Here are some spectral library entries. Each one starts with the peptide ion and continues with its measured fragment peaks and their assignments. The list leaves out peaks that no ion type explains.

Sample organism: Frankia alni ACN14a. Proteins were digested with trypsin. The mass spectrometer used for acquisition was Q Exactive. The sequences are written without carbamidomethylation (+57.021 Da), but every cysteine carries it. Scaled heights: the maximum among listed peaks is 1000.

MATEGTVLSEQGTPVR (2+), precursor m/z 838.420
173.092 <44> [internal AT]
175.090 <155> [a2]
175.119 <178> [y1]
203.085 <234> [b2]
203.103 <26> [internal TE-CO]
213.087 <65> [internal TE-H2O]
231.097 <109> [internal TE]
270.107 <56> [internal TEG-H2O]
286.122 <119> [b3-H2O]
288.118 <70> [internal TEG]
304.133 <149> [b3]
354.213 <76> [y3-NH3]
371.240 <275> [y3]
389.166 <24> [internal TEGT]
415.164 <65> [b4-H2O]
472.189 <53> [b5-H2O]
472.285 <57> [y4]
529.309 <180> [y5]
573.235 <128> [b6-H2O]
657.370 <227> [y6]
672.299 <122> [b7-H2O]
728.370 <23> [y14-H2O^2]
785.388 <47> [b8-H2O]
786.412 <181> [y7]
829.422 <55> [parent-H2O^2]
855.434 <25> [y8-H2O]
856.423 <27> [y8-NH3]
873.443 <868> [y8]
986.527 <1000> [y9]
1085.592 <404> [y10]
1186.645 <222> [y11]
1225.654 <68> [y12-H2O]
1243.664 <525> [y12]
1354.693 <48> [y13-H2O]
1372.707 <145> [y13]
ID confidence: 99%

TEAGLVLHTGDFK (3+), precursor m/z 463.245
102.056 <80> [immonium E]
110.072 <131> [immonium H]
120.081 <381> [immonium F]
129.102 <262> [y1-H2O]
130.087 <100> [y1-NH3]
131.081 <103> [internal TG-CO]
143.118 <110> [internal GL-CO]
147.113 <225> [y1]
159.076 <166> [internal TG]
171.113 <86> [internal GL]
203.103 <1000> [a2]
231.098 <452> [b2]
239.114 <46> [internal HT]
242.150 <291> [internal AGL]
251.151 <74> [internal LH]
270.181 <82> [internal GLV]
276.172 <56> [y2-H2O]
294.181 <579> [y2]
341.219 <102> [internal AGLV]
352.672 <56> [y6^2]
409.213 <70> [y3]
411.162 <157> [internal HTGD]
458.749 <78> [y8^2]
466.230 <76> [y4]
543.798 <59> [y10^2]
567.276 <202> [y5]
579.320 <70> [y11^2]
686.325 <63> [y6-H2O]
704.337 <284> [y6]
817.420 <272> [y7]
916.486 <107> [y8]
ID confidence: 99%

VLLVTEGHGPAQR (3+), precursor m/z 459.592
102.055 <76> [immonium E]
110.072 <247> [immonium H]
112.087 <73> [immonium R-NH3]
158.093 <81> [y1-NH3]
175.119 <1000> [y1]
185.165 <974> [a2]
213.160 <453> [b2]
303.178 <102> [y2]
333.179 <100> [y6^2]
361.687 <94> [y7^2]
426.207 <87> [y8^2]
471.270 <116> [y4]
476.734 <349> [y9^2]
526.268 <237> [y10^2]
528.291 <342> [y5]
582.810 <199> [y11^2]
665.348 <91> [y6]
722.370 <199> [y7]
851.410 <82> [y8]
952.461 <221> [y9]
ID confidence: 99%